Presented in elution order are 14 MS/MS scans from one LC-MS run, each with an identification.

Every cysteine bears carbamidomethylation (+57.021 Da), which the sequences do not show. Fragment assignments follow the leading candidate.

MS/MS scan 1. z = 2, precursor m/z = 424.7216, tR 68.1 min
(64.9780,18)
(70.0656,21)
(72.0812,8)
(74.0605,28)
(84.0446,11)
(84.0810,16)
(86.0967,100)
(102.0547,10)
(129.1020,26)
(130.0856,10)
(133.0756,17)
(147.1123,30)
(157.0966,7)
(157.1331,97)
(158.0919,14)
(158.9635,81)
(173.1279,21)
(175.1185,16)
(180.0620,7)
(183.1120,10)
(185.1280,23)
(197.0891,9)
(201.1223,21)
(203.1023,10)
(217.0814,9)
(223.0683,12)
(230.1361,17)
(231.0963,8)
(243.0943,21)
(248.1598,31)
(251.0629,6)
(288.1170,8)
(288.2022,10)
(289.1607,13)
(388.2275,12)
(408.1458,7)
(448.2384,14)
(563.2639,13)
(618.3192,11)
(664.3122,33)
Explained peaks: Imm-L/I = 86.0967, a2 = 157.1331, y6 = 664.3122, y2 = 248.1598, y1 = 147.1123, Imm-T = 74.0605, y1-H2O = 129.1020, b2 = 185.1280, Imm-K-NH3 = 84.0810, y4 = 448.2384, y5 = 563.2639, Imm-E-H2O = 84.0446, y1-NH3 = 130.0856, Imm-E = 102.0547, internal ET-CO = 203.1023, internal TD = 217.0814, internal ET = 231.0963, internal TDA = 288.1170
Peptide: ALTDAETK
Posterior probability: 0.99

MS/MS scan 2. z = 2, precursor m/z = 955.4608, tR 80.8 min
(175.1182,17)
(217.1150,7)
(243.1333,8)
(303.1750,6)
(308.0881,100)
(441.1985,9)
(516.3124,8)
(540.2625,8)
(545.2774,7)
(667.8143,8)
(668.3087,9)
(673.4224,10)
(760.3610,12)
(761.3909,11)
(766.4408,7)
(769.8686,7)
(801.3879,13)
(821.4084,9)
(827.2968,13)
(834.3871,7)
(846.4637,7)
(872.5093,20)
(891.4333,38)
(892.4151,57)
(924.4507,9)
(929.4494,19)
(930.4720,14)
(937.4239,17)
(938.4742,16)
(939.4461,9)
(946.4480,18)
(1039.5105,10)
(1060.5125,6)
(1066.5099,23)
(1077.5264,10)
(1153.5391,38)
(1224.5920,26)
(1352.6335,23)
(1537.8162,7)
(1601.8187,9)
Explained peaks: y9 = 1153.5391, y10 = 1224.5920, y11 = 1352.6335, y8 = 1066.5099, y7 = 929.4494, precursor-H2O++ = 946.4480, y1 = 175.1182, y6 = 801.3879, y11-NH3++ = 668.3087, b4-H2O = 441.1985, b5-H2O = 540.2625, y11-H2O++ = 667.8143, b2 = 243.1333, y13++ = 769.8686, y4 = 545.2774, y14++ = 834.3871, y2 = 303.1750
Peptide: ELESVQASHQQQNQQR
Posterior probability: 0.99

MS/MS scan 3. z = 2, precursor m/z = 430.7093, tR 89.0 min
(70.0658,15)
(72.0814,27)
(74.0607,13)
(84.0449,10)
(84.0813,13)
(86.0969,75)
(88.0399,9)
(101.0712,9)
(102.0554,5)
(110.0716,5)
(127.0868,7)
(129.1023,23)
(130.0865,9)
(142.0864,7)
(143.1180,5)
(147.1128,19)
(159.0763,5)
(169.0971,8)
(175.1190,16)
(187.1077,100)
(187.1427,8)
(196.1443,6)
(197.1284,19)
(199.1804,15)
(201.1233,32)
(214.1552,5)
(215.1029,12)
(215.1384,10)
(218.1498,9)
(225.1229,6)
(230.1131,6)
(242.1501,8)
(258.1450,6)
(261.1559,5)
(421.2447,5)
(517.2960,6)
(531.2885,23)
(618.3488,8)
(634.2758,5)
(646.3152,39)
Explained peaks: a2 = 187.1077, Imm-L/I = 86.0969, y6 = 646.3152, Imm-V = 72.0814, y5 = 531.2885, y1 = 175.1190, b2 = 215.1029, Imm-E-H2O = 84.0449, a1 = 88.0399, Imm-E = 102.0554
Peptide: DVDGGIER
Posterior probability: 0.90

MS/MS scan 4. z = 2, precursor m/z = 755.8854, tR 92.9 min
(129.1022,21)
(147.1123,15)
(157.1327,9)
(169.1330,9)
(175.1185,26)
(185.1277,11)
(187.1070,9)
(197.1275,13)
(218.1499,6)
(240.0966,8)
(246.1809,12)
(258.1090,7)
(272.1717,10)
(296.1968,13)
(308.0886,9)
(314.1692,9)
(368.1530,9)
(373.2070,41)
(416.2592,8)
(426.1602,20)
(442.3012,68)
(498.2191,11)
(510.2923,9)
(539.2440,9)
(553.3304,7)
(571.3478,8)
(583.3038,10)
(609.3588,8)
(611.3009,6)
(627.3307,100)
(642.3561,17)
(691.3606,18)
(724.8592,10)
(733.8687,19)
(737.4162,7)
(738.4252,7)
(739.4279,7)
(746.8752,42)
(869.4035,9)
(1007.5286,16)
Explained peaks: y10++ = 627.3307, precursor-H2O++ = 746.8752, y1 = 175.1185, y11++ = 691.3606, y5 = 642.3561, y8-NH3 = 1007.5286, b9-H2O++ = 539.2440, b7 = 869.4035, b3-H2O = 368.1530, y3 = 416.2592, b2-H2O = 240.0966, b2 = 258.1090
Peptide: EQQTPREPEQLR
Posterior probability: 0.90

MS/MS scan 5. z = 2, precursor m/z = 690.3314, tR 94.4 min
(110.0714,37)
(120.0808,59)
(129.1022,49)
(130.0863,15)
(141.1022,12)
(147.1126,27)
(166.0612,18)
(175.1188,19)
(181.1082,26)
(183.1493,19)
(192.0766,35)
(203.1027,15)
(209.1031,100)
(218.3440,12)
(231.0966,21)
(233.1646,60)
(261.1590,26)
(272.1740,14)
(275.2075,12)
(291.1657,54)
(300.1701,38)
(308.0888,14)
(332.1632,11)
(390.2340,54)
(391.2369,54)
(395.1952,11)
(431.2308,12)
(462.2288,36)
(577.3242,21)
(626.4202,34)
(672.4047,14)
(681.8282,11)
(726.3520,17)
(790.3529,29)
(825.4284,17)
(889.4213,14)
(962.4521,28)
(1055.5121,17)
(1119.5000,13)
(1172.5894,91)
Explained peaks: a2 = 233.1646, Imm-F = 120.0808, y1-H2O = 129.1022, Imm-H = 110.0714, y7 = 790.3529, y1 = 147.1126, b2 = 261.1590, y10-CH4SO = 1055.5121, y7-CH4SO = 726.3520, y1-NH3 = 130.0863, y8 = 889.4213, y10 = 1119.5000, precursor-NH3++ = 681.8282, y3 = 395.1952
Peptide: FLTEVGNSHTM(ox)K
Posterior probability: 0.90

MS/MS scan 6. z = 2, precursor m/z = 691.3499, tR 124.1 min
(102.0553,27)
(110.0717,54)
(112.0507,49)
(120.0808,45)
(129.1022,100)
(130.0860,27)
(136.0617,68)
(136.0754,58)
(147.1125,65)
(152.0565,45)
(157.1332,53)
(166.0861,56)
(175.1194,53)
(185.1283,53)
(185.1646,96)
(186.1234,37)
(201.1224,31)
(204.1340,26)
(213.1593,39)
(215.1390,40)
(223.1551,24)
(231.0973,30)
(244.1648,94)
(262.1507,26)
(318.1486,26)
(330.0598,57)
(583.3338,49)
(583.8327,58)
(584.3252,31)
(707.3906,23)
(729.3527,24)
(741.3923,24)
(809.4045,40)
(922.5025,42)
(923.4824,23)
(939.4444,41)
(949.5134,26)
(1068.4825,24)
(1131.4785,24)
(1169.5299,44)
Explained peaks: y1-H2O = 129.1022, a2 = 185.1646, y1 = 147.1125, Imm-F = 120.0808, y11 = 1169.5299, y9 = 939.4444, b2 = 213.1593, y1-NH3 = 130.0860, Imm-E = 102.0553, y10 = 1068.4825
Peptide: IVTEEGGFESVSK
Posterior probability: 0.90

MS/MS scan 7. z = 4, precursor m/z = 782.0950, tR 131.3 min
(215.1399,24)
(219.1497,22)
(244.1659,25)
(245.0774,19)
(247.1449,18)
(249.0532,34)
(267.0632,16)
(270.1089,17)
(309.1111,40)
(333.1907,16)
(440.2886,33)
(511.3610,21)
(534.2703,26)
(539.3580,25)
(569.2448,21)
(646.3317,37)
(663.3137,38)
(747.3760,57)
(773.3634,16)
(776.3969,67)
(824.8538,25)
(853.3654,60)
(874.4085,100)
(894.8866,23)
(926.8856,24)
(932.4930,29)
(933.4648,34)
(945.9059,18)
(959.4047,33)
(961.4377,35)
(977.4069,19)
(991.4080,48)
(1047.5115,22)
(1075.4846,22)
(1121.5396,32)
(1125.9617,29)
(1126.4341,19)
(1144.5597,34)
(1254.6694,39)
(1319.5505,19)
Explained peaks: y6 = 776.3969, b15++ = 853.3654, b17++ = 991.4080, y5 = 663.3137, y10 = 1144.5597, b20++ = 1125.9617, y8 = 932.4930, y4 = 534.2703, b14++ = 824.8538, b16++ = 926.8856, y9 = 1047.5115, b15+++ = 569.2448, internal PDG = 270.1089, y2 = 333.1907
Peptide: (ac)-SSEHEDRPRDNGPEGM(ox)EPDGVIESNWK
Posterior probability: 0.90

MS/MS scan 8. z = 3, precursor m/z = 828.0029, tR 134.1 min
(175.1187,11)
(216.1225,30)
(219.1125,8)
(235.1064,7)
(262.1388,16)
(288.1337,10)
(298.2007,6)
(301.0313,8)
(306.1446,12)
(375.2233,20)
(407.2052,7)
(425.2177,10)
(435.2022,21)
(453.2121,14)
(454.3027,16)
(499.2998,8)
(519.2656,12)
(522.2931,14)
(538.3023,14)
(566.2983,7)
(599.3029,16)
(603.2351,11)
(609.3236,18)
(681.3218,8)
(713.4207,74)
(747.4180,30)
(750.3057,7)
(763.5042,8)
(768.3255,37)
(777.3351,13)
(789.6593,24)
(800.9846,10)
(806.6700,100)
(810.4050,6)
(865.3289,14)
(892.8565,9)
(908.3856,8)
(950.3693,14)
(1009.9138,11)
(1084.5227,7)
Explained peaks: precursor-CH4SO+++ = 806.6700, y21+++ = 789.6593, b17++ = 950.3693, b7 = 865.3289, y5-CH4SO = 519.2656, b5 = 603.2351, y1 = 175.1187, b16++ = 892.8565, b6 = 750.3057
Peptide: DSREDFDQSGGGFRDDDFM(ox)GGR
Posterior probability: 0.90

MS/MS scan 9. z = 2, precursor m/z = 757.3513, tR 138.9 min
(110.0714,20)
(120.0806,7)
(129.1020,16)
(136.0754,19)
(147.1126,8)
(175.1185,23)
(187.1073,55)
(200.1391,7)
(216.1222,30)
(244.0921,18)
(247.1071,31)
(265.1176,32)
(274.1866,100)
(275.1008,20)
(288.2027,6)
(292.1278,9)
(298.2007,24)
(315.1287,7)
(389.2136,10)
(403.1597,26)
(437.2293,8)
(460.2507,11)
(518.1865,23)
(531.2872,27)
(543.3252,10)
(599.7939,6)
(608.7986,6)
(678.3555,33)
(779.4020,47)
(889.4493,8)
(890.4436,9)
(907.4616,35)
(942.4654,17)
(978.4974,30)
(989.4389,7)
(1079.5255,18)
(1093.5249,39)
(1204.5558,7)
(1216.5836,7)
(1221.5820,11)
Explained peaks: y2 = 274.1866, y7 = 779.4020, y10 = 1093.5249, y8 = 907.4616, y6 = 678.3555, a2 = 265.1176, y9 = 978.4974, y5 = 531.2872, b3-H2O = 403.1597, b4-H2O = 518.1865, y1 = 175.1185, b2-H2O = 275.1008, Imm-Y = 136.0754, internal QD = 244.0921, y4 = 460.2507, y11 = 1221.5820, y3 = 389.2136, internal YQ = 292.1278, y8-H2O = 889.4493, internal QDA = 315.1287, y11-NH3 = 1204.5558, Imm-F = 120.0806
Peptide: EYQDAQTFAADVR
Posterior probability: 0.99

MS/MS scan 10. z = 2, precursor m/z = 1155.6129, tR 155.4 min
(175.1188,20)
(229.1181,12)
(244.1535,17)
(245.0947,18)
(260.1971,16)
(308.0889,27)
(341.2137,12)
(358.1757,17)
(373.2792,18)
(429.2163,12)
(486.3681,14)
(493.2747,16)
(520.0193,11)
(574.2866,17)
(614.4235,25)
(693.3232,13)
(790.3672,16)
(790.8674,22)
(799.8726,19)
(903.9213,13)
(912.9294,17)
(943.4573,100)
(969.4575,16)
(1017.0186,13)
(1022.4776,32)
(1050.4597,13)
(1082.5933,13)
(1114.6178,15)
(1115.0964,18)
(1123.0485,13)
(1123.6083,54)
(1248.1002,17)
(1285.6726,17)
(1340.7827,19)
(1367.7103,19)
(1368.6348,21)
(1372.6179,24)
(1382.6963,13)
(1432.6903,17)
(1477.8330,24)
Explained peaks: precursor-CH4SO++ = 1123.6083, y5 = 614.4235, y13 = 1477.8330, b15-NH3++ = 790.8674, b13 = 1368.6348, y12 = 1340.7827, b2 = 245.0947, y3 = 373.2792, b17++ = 912.9294, b3 = 358.1757, b18++ = 969.4575, b15-H2O++ = 790.3672, y2 = 260.1971, y4 = 486.3681, b17-H2O++ = 903.9213, b19-H2O++ = 1017.0186, b4 = 429.2163
Peptide: M(ox)PLATSTDHGNNLQTVQLLIK
Posterior probability: 0.99

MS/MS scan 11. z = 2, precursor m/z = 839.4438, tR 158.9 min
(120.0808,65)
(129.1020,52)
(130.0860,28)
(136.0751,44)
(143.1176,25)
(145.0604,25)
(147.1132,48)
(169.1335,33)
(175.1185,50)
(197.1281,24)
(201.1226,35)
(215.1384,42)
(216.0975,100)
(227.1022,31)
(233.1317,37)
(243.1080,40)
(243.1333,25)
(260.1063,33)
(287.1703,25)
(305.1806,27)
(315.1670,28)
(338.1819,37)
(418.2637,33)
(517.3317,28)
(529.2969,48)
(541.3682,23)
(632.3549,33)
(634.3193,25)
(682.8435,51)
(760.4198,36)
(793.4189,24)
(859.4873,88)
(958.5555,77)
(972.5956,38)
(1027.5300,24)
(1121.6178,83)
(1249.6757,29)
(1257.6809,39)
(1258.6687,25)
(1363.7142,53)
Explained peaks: b3 = 216.0975, y8 = 859.4873, y10 = 1121.6178, y9 = 958.5555, y12 = 1363.7142, y1-H2O = 129.1020, y1 = 147.1132, Imm-Y = 136.0751, internal NQ = 243.1080, y7 = 760.4198, y2-NH3 = 201.1226, y4 = 418.2637, y6 = 632.3549, y11 = 1249.6757, y5 = 517.3317, b4 = 315.1670, y1-NH3 = 130.0860, y3 = 305.1806, y3-H2O = 287.1703, b2 = 145.0604
Peptide: SGAVNQYVVQDVLSAK
Posterior probability: 0.99

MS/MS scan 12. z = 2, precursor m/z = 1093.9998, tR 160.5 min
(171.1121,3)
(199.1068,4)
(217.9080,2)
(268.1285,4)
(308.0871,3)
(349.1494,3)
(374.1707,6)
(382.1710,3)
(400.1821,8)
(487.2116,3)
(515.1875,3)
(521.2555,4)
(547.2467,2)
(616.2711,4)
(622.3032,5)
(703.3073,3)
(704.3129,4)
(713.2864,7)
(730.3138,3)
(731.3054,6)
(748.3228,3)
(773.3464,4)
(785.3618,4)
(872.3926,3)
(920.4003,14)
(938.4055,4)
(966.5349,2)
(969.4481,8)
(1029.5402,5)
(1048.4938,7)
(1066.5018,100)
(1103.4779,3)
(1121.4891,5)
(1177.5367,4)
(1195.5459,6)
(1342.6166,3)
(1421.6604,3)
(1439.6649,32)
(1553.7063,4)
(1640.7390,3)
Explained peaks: y10 = 1066.5018, y13 = 1439.6649, y9 = 969.4481, internal PTSN = 400.1821, y10-H2O = 1048.4938, internal PFE = 374.1707, y11 = 1195.5459, y6 = 622.3032, b11 = 1121.4891, y14 = 1553.7063, y11-H2O = 1177.5367, y5 = 521.2555, y7 = 785.3618, b7-H2O = 616.2711, internal PT = 199.1068, y13-H2O = 1421.6604, b8-H2O = 730.3138, y12 = 1342.6166, b4 = 349.1494, y8 = 872.3926, b11-H2O = 1103.4779, y15 = 1640.7390, b8 = 748.3228, internal PT-CO = 171.1121, b6 = 547.2467
Peptide: GGFSPTSNPFEPPSYTSATDK
Posterior probability: 0.99

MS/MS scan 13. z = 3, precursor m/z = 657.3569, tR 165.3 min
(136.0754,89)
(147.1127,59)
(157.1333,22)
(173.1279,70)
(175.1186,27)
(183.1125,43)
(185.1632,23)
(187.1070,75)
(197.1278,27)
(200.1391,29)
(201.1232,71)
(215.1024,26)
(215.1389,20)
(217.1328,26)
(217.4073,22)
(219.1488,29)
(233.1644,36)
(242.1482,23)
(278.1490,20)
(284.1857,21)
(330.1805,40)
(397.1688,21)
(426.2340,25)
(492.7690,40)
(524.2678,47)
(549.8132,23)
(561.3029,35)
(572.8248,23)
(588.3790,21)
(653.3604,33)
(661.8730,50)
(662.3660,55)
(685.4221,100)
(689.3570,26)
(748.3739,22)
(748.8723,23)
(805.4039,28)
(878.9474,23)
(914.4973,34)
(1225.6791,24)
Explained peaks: y6 = 685.4221, b2 = 201.1232, a2 = 173.1279, y1 = 147.1127, y12++ = 661.8730, internal PPTLD = 524.2678, b2-H2O = 183.1125, b3-H2O = 330.1805, y8 = 914.4973, y12-NH3++ = 653.3604, internal PSIQ = 426.2340, y11 = 1225.6791, y5 = 588.3790
Peptide: VTFVSNPPTLDNPSIQIK
Posterior probability: 0.90

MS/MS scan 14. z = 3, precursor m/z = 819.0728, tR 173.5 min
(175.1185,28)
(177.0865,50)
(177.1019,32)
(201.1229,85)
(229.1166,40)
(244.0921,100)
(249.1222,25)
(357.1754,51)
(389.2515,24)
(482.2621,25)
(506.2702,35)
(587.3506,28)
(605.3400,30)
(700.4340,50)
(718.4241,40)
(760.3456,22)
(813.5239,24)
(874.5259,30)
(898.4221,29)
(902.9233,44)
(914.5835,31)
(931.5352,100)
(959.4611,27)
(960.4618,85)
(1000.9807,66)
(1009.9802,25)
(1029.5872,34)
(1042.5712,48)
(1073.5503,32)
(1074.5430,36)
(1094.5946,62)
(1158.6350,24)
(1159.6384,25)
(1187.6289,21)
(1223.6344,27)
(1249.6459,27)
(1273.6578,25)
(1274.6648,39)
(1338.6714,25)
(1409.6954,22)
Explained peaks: b19-H2O++ = 1000.9807, y10 = 1094.5946, y2 = 177.0865, b17++ = 902.9233, y11 = 1223.6344, b18++ = 959.4611, b19++ = 1009.9802
Peptide: GKM(ox)DATAAELVEERDTALTFLSA
Posterior probability: 0.90

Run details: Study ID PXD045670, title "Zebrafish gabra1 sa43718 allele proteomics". The material is from Danio rerio. Conditions of this sample: material: whole brain homogenate. Peptides were generated by digestion with trypsin. Recorded on Q Exactive.